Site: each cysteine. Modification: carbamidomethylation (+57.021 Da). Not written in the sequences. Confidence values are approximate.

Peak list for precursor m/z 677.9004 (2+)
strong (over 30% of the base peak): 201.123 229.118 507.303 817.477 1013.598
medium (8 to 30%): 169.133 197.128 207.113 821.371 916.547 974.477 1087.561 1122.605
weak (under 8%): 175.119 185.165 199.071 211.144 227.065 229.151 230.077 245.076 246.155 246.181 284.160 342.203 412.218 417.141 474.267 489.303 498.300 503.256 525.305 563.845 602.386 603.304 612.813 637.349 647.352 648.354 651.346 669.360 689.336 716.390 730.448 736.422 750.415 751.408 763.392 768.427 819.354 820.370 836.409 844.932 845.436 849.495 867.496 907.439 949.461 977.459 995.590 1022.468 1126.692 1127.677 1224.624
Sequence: DIIPVSQLGSVVK
Posterior probability: 0.99
Close rivals: nothing close
Modified residues: none | Chemical formula: C61H107N15O19 | Calculated monoisotopic mass: 1353.7868 Da | Precursor mass error: -0.4 ppm | Share of listed intensity explained: 67% | From protein: DNA polymerase III subunit gamma/tau (dnaX, O67707) | Protein's organism: Aquifex aeolicus
Assigned peaks: internal-PV-CO at 169.13, internal-PV at 197.13, a2 at 201.12, internal-IP at 211.14, b2 at 229.12, y2 at 246.18, internal-PVS at 284.16, b3 at 342.20, internal-PVSQ at 412.22, y5 at 489.30, y10-H2O++ at 498.30, y10++ at 507.30, internal-PVSQL at 525.31, y11++ at 563.85, y6 at 602.39, y7 at 730.45, y8 at 817.48, y9 at 916.55, y10-H2O at 995.59, y10 at 1013.60, y11 at 1126.69

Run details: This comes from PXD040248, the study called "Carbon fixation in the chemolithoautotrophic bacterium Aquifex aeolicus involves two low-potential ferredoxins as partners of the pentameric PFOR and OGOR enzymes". This one is from Aquifex aeolicus. The sample: strain: VF5; material: cells; medium: SME mineral medium with thiosulfate under H2/CO2; time: late exponential phase; extract: total protein extract (5% SDS), S-Trap digestion. Proteins were cut into peptides with trypsin. The fragmentation method was HCD, and the measurements were made on Q Exactive.